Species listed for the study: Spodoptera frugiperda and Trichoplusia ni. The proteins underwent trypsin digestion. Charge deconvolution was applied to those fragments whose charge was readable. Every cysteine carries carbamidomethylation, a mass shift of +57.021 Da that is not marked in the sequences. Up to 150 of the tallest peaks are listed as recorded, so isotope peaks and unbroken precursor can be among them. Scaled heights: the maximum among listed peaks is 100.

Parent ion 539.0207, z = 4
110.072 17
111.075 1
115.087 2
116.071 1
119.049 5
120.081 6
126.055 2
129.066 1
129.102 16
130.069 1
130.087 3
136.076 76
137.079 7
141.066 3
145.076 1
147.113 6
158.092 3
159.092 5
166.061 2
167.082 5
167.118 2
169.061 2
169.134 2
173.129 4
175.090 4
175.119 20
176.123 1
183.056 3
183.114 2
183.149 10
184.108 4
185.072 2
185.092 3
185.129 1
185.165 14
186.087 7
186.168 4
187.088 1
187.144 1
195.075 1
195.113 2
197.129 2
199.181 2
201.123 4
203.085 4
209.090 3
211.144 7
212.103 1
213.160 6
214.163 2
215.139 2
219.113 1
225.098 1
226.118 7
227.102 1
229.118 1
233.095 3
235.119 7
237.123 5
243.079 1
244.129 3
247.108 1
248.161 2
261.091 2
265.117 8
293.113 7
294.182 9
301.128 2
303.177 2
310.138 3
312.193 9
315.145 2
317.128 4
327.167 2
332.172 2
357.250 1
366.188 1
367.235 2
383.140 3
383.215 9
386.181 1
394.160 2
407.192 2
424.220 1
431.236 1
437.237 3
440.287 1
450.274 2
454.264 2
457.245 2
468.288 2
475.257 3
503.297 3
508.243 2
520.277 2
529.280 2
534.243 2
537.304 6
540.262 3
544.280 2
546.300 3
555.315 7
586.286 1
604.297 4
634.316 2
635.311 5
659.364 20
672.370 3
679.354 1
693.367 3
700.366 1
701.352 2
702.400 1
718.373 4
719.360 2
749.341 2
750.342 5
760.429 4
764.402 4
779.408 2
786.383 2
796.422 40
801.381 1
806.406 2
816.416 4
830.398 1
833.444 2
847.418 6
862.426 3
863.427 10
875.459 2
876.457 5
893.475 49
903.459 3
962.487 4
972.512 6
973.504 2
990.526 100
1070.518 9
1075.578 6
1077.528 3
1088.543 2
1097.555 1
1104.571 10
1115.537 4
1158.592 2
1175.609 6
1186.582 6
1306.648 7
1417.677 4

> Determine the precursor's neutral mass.
2152.054 Da, obtained as 4 × (m/z − 1.00728).

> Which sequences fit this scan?
  DKPLTYEMANPPHYIAHR (95%)

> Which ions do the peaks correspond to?
175.119 y1, 383.215 y3, 659.364 y5, 796.422 y6, 893.475 y7, 990.526 y8, 1104.571 y9, 1175.609 y10, 1306.648 y11, 244.129 b2, 454.264 b4, 555.315 b5, 718.373 b6, 847.418 b7, 158.092 y1-NH3, 366.188 y3-NH3, 973.504 y8-NH3, 544.280 y9-NH3^2+, 1158.592 y10-NH3, 1417.677 y12-H2O, 226.118 b2-H2O, 227.102 b2-NH3, 437.237 b4-NH3, 537.304 b5-H2O, 700.366 b6-H2O, 701.352 b6-NH3, 830.398 b7-NH3, 167.118 int PP-CO, 175.090 int MA-CO, 183.149 int PL-CO, 184.108 int NP-CO, 185.129 int IA, 186.087 int AN, 187.144 int LT-CO, 195.113 int PP, 197.129 int LT-H2O, 203.085 int MA, 211.144 int PL, 212.103 int NP, 215.139 int LT, 233.095 int EM-CO, 235.119 int PH, 237.123 int TY-CO, 243.079 int EM-H2O, 247.108 int TY-H2O, 261.091 int EM, 265.117 int TY, 293.113 int YE, 294.182 int PLT-H2O, 301.128 int HY, 312.193 int PLT, 317.128 int MAN, 332.172 int PPH, 394.160 int TYE, 440.287 int KPLT, 475.257 int PLTY, 604.297 int PLTYE, 679.354 int PPHYIA, 719.360 int PHYIAH, 110.072 imm H, 136.076 imm Y, 111.075 imm H isotope, 137.079 imm Y isotope, 176.123 y1 isotope

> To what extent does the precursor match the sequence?
A theoretical m/z of 539.0204 puts the error at +0.6 ppm.

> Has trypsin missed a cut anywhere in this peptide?
No.

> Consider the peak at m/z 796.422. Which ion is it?
m/z 796.422 is identified as y6, representing the last 6 residues (HYIAHR), charge 1+.

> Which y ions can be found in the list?
y1, y3, y5, y6, y7, y8, y9, y10 and y11.